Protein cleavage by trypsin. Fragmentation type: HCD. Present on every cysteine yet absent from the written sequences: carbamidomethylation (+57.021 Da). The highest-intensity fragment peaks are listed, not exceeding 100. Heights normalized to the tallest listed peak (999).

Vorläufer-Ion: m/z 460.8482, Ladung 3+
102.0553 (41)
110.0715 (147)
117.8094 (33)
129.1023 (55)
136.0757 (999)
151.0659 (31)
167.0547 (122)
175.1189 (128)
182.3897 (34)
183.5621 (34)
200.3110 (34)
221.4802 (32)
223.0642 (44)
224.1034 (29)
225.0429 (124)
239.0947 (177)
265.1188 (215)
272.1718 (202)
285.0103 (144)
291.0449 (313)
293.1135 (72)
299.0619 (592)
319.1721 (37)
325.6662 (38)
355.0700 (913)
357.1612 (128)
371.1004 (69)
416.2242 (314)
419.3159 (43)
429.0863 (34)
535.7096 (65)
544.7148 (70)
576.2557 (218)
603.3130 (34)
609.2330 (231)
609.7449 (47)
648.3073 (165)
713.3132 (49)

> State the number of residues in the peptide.
A total of 11 residues.

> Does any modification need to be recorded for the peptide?
No modifications to list.

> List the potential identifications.
YEEDMHCPGSR
How sure: secure

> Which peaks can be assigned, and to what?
{"y1": 175.1189, "y3": 319.1721, "y4": 416.2242, "y5": 576.2557, "y6": 713.3132, "y6^2": 357.1612, "y9^2": 544.7148, "y10^2": 609.2330, "b2": 293.1135, "y9-18^2": 535.7096, "a2": 265.1188, "imm(E)": 102.0553, "imm(H)": 110.0715, "imm(Y)": 136.0757}

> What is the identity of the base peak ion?
The m/z 136.0757 peak is imm(Y), meaning the immonium ion of tyrosine.

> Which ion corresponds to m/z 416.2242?
The peak at m/z 416.2242 comes from y4, that is, the last 4 residues (PGSR), charge 1+.

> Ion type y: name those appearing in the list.
y1, y3, y4, y5, y6, y9 and y10.

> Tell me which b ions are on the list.
b2.